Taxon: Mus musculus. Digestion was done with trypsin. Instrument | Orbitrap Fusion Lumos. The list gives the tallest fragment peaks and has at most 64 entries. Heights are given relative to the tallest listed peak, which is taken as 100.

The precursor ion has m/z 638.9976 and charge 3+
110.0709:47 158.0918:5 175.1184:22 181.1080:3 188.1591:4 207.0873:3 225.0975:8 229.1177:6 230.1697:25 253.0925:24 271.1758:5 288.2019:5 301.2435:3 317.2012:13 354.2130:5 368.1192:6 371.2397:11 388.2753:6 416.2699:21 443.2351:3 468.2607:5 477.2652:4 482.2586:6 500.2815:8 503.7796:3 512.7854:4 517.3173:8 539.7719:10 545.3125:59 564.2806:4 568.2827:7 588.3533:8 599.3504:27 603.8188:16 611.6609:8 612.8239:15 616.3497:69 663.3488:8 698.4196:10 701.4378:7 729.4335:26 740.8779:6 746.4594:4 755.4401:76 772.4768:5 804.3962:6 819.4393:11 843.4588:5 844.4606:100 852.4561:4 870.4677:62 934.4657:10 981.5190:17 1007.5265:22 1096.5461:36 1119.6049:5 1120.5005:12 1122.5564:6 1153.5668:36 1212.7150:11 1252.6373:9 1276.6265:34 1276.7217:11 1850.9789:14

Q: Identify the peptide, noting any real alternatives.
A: [TMT6plex]-SVEALDHDGVVEM[Oxidation]IR
Estimated probability: 0.99
Alternatives: none

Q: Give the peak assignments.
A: y1+ = 175.1184, y2+ = 288.2019, y4+ = 564.2806, y5+ = 663.3488, y7+ = 819.4393, y8+ = 934.4657, b1+ = 317.2012, b2+ = 416.2699, b3+ = 545.3125, b4+ = 616.3497, b5+ = 729.4335, b6+ = 844.4606, b7+ = 981.5190, b8+ = 1096.5461, b9+ = 1153.5668, b10+ = 1252.6373, b12++ = 740.8779, y1-NH3+ = 158.0918, y2-NH3+ = 271.1758, y3-CH4SO+ = 371.2397, y4-CH4SO+ = 500.2815, y5-CH4SO+ = 599.3504, y6-CH4SO+ = 698.4196, y7-CH4SO+ = 755.4401, y8-CH4SO+ = 870.4677, y9-CH4SO+ = 1007.5265, y10-CH4SO+ = 1122.5564, b7-H2O++ = 482.2586, b8-H2O++ = 539.7719, b9-H2O++ = 568.2827, a2+ = 388.2753, a3+ = 517.3173, a4+ = 588.3533, a5+ = 701.4378, int(DH-CO) = 225.0975, int(VE) = 229.1177, int(DH) = 253.0925, int(DHD) = 368.1192, H immonium = 110.0709, tag ion = 230.1697

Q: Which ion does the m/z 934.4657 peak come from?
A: The ion y8+ gives the peak at m/z 934.4657; it corresponds to the last 8 residues (DGVVEMIR), charge 1+.

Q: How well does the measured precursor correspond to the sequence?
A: Referenced to the computed m/z of 638.9979, the error is -0.5 ppm.

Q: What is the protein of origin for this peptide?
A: Na(+)/H(+) exchange regulatory cofactor NHE-RF3 (Pdzk1, Q9JIL4), residues 295 to 309.